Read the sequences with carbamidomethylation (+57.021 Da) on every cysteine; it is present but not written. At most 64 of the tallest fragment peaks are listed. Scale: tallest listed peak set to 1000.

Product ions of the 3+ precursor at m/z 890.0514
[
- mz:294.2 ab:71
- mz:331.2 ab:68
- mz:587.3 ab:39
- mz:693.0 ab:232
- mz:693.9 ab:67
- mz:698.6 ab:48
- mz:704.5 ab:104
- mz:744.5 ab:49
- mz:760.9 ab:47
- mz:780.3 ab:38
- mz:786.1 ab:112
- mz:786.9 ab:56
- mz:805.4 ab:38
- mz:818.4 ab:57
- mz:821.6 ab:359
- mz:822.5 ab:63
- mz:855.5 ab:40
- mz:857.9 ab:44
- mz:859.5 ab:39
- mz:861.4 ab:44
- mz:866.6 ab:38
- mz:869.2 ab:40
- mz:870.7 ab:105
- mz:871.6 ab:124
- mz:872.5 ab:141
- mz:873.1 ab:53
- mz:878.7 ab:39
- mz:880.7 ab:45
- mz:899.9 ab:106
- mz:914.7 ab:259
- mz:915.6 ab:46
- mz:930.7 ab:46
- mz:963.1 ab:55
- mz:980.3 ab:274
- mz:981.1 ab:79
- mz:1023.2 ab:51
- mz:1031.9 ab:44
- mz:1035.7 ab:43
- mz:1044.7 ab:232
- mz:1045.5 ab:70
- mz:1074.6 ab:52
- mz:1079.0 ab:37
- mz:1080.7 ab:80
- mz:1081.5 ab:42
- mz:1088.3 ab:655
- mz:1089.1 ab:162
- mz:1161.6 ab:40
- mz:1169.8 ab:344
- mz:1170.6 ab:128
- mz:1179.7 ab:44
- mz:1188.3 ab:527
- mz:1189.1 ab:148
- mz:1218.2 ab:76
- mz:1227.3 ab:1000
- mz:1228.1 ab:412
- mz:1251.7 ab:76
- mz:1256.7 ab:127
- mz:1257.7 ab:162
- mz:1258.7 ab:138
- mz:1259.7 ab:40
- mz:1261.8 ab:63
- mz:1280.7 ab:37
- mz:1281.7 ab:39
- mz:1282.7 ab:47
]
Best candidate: SQDYSEMSVAYRPSHADATYDFK [99%]
Chemical formula: C116H166N30O41S; Calculated mass: 2667.1547 Da; Mass error: -8.4 ppm; Explained intensity: 54%; Bond coverage: 14 of 22; Organism: Chlamydomonas reinhardtii; Observed mass: 2667.132 Da; Order not fixed by the main ion series: S1-Q2, P13-A16, A18-D21, F22-K23
Peaks accounted for:
y2	294.2
y6	744.5
y7	859.5
y11	1251.7
y12^2	704.5
y13^2	786.1
y14^2	821.6
y15^2	870.7
y16^2	914.7
y17^2	980.3
y18^2	1044.7
y19^2	1088.3
y20^2	1169.8
y21^2	1227.3
b3	331.2
b17^2	963.1
b21^2	1188.3

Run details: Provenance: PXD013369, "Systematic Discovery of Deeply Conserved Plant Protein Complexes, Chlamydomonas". The sample comes from Chlamydomonas reinhardtii. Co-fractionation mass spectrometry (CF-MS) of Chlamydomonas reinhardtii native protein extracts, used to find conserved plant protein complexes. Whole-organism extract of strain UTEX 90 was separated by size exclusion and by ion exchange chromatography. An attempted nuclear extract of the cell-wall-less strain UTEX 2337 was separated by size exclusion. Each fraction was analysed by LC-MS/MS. Recorded for this sample: run type: fraction series; strain: UTEX 2337 (cell wall-less); material: whole cells; extract: nuclear extract (CelLytic PN kit); method: size exclusion fractionation (BioSep-SEC-s4000), Orbitrap Fusion; fraction: 34. The proteins had been digested by trypsin. Low-resolution MS/MS; allow 0.5 m/z on fragment masses.